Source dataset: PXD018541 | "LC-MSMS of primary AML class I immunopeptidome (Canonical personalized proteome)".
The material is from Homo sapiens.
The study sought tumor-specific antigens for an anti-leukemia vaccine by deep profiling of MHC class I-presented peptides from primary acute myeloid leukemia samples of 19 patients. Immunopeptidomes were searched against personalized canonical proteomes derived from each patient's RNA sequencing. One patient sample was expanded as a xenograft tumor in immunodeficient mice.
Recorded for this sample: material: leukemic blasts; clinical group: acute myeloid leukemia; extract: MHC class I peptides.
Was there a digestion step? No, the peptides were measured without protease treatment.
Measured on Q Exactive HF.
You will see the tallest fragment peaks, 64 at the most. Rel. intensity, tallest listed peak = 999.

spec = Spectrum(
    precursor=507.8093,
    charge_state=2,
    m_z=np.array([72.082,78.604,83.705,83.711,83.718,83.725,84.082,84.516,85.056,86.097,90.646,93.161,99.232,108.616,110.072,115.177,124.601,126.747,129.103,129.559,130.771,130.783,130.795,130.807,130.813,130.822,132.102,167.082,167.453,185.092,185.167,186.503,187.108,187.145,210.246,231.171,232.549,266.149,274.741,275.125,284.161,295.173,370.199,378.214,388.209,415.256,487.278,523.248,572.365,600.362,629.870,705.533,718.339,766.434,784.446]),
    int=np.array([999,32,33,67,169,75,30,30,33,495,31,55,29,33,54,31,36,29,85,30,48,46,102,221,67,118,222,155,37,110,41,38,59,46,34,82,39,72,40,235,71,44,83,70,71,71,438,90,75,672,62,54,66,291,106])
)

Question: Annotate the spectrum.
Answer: [(132.102, "y1+ +L"), (231.171, "y2+ +V"), (415.256, "y4+ +PS"), (275.125, "b2+ +HH"), (388.209, "b3+ +L"), (487.278, "b4+ +V"), (600.362, "b5+ +I"), (784.446, "b7+ +PS"), (370.199, "b3-H2O+"), (766.434, "b7-H2O+"), (572.365, "a5+"), (167.082, "internal PS-H2O"), (185.092, "internal PS"), (187.108, "internal SV"), (266.149, "internal PSV-H2O"), (284.161, "internal PSV"), (72.082, "imm. V"), (86.097, "imm. L/I"), (110.072, "imm. H")]

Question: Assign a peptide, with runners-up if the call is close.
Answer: HHLVIPSVL (99%)

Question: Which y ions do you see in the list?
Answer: y1, y2 and y4.